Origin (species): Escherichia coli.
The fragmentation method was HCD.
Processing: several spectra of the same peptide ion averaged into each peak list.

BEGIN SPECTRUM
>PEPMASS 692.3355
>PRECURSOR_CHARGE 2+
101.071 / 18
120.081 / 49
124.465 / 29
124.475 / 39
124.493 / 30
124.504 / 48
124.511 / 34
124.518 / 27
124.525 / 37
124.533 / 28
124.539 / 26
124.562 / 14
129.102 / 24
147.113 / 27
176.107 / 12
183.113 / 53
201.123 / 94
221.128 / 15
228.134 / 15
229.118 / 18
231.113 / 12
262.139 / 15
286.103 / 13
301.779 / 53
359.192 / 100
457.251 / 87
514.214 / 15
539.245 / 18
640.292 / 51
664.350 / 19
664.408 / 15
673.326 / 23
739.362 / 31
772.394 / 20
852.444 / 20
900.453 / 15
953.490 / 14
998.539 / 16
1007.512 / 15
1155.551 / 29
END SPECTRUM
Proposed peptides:
* EVSDTLVTGGYDK	0.99
Mods: none; Matched intensity: 29%; Order not fixed by the main ion series: E1-V2, S3-D4, G9-Y11
Fragment matches:
- 129.102: y1-H2O
- 147.113: y1
- 201.123: a2
- 229.118: b2
- 262.139: y2
- 514.214: b5-H2O
- 539.245: y5
- 640.292: y6
- 739.362: y7
- 852.444: y8
- 953.490: y9
- 1155.551: y11